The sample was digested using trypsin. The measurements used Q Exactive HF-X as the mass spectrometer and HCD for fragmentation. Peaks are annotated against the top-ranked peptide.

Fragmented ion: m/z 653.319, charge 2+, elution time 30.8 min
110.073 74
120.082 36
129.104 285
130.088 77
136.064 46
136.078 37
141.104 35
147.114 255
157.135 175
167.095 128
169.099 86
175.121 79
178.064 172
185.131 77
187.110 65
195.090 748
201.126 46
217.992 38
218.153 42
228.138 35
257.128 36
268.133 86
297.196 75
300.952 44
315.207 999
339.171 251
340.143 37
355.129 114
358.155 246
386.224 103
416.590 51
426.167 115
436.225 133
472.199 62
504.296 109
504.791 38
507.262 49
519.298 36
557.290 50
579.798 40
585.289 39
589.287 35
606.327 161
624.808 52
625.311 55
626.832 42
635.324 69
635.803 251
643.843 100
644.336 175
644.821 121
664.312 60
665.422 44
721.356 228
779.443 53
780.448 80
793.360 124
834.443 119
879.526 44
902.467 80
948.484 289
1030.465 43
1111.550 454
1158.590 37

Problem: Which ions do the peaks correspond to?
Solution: b_2 195.090, y_10 1111.550, y_9 948.484, b_3 358.155, y_7 721.356, y_6 606.327, a_2 167.095, y_8 834.443, y_1 175.121, imm. H 110.073, b_4 472.199, y_11^2+ isotope 625.311, y_11^2+ 624.808, a_5 557.290, b_5 585.289, b_3-H2O 340.143, imm. Y 136.078, y_5 519.298

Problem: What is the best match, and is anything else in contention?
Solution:
* GHYNIDSSVASR - 0.99

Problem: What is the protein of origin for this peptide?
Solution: Molecular chaperone (KII88_00655, A0AB35FXB8, Leuconostoc gelidum), residues 112 to 123 (other genes whose proteins hold it: 2).

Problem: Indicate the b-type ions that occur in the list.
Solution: b2, b3, b4 and b5.